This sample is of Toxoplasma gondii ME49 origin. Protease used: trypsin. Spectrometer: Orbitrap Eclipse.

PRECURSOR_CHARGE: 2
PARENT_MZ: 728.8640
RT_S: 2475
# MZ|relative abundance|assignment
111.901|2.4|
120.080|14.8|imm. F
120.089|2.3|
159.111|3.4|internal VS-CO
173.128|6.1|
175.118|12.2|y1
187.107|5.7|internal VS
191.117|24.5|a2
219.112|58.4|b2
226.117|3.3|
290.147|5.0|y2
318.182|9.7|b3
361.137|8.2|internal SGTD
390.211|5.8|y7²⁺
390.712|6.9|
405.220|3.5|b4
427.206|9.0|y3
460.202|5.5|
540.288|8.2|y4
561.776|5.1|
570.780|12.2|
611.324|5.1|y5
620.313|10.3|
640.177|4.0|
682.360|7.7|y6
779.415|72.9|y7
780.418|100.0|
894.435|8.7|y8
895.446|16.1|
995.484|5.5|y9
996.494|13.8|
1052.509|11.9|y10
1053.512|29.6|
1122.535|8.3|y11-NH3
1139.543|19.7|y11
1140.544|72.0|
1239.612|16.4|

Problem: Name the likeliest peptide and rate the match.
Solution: FAVSGTDPAALHDR
Probability correct: 0.99

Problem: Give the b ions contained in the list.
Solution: b2, b3 and b4.